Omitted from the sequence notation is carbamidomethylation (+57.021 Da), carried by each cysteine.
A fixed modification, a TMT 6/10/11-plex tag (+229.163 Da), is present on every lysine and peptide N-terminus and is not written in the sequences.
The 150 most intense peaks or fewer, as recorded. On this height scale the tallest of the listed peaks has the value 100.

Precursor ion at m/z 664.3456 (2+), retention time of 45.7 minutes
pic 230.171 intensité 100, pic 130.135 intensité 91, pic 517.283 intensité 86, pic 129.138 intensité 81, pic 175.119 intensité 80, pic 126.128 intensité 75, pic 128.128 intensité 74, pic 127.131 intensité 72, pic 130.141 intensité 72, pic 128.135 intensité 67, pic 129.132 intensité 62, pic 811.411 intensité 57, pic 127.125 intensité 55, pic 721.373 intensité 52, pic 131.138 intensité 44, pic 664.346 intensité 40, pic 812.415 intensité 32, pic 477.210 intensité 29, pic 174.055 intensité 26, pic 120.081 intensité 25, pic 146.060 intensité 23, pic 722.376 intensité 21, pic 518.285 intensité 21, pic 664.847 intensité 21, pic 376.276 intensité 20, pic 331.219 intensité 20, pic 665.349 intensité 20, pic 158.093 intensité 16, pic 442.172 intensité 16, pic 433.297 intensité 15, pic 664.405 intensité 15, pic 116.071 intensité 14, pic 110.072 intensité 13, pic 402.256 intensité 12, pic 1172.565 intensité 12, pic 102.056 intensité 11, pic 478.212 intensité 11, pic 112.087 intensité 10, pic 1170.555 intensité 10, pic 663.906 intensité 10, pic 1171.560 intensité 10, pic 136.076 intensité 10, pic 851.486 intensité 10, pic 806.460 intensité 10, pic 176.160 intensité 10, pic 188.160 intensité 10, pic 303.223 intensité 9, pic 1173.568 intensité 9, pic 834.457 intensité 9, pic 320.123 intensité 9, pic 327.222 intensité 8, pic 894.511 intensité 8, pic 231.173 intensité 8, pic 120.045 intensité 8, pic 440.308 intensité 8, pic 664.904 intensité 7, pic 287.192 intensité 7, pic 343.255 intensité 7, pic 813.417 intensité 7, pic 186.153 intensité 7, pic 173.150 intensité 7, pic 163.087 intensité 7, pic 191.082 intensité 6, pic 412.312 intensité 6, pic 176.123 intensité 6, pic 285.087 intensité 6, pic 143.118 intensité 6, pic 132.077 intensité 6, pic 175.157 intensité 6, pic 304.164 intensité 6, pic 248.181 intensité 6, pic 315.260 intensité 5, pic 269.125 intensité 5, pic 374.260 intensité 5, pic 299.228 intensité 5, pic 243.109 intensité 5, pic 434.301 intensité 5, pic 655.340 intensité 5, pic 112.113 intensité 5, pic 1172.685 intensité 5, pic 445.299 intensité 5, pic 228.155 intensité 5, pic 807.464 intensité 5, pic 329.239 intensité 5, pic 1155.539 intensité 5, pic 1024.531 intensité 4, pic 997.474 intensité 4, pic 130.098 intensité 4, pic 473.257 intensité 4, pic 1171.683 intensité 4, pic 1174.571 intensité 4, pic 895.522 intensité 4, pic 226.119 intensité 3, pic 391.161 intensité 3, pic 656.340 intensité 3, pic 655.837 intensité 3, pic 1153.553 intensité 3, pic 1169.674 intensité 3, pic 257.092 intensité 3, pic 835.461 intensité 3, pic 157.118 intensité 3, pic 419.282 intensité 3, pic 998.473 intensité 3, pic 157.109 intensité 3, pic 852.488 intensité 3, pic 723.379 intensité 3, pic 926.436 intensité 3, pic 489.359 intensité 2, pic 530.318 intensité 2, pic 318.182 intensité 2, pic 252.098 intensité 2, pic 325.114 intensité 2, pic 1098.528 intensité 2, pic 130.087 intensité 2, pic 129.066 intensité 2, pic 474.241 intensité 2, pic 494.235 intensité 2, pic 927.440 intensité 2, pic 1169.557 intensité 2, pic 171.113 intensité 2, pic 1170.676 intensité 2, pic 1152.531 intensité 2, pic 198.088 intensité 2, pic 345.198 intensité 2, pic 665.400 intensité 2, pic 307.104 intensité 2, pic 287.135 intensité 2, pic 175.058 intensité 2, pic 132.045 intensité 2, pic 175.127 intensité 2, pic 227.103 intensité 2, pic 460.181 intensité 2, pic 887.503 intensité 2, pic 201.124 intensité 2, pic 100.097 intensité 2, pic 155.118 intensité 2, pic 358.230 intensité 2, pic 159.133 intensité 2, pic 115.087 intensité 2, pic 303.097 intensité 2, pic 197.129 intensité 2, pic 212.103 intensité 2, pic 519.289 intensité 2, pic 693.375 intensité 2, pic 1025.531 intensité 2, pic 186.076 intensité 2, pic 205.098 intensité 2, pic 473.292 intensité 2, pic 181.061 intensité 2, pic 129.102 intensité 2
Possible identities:
1) TADFGIW[Trp->Kynurenin]ER, probability 90%
Elemental formula: C57[13C]4H91N14[15N]O18 | Theoretical neutral mass: 1326.6771 Da | Precursor mass error: -0.3 ppm | Intensity explained: 75% | Bonds covered: 7 of 8 | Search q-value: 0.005 | From protein: Phosphorylase b kinase regulatory subunit alpha, skeletal muscle isoform (Phka1, P18826) | Residues: 178-186 | Measured neutral mass: 1326.677 Da | Residues the ladder does not order: F4-G5
Peaks accounted for: 102.056 (imm. E), 112.087 (imm. R-17), 120.081 (imm. F), 126.128 (reporter ion), 127.125 (reporter ion), 127.131 (reporter ion), 128.128 (reporter ion), 128.135 (reporter ion), 129.132 (reporter ion), 129.138 (reporter ion), 130.135 (reporter ion), 130.141 (reporter ion), 131.138 (reporter ion), 143.118 (int GI-28), 157.109 (y1-18), 158.093 (y1-17), 171.113 (int GI), 175.119 (y1), 176.123 (y1 M+1), 205.098 (int FG), 230.171 (whole tag), 231.173 (whole tag M+1), 287.135 (y2-17), 303.223 (a1), 304.164 (y2), 318.182 (int FGI), 320.123 (int W[Trp->Kynurenin]E), 331.219 (b1), 374.260 (a2), 391.161 (int ADFG), 402.256 (b2), 477.210 (y3-17), 478.212 (y3-17 M+1), 494.235 (y3), 517.283 (b3), 518.285 (b3 M+1), 519.289 (b3 M+2), 655.340 (prec-18^2), 655.837 (prec-18^2 M+1), 656.340 (prec-18^2 M+2), 664.346 (prec^2), 664.847 (prec^2 M+1), 665.349 (prec^2 M+2), 693.375 (a5), 721.373 (b5), 722.376 (b5 M+1), 723.379 (b5 M+2), 806.460 (a6), 807.464 (a6 M+1), 811.411 (y6), 812.415 (y6 M+1), 813.417 (y6 M+2), 834.457 (b6), 835.461 (b6 M+1), 926.436 (y7), 927.440 (y7 M+1), 997.474 (y8), 998.473 (y8 M+1), 1024.531 (b7), 1025.531 (b7 M+1)

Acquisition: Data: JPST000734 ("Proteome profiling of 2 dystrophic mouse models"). The sample originates from Mus musculus. Sample details: strain: C57BL/6 background; material: tibialis anterior muscle; health: mixed: healthy and Duchenne muscular dystrophy models; time: 80 weeks of age; multiplexed genotypes: wild type, mdx, mdx52 (3 mice each); fraction: IEF fraction 40. The digest was prepared with trypsin. For these measurements the instrument was Q Exactive and fragmentation was done by HCD.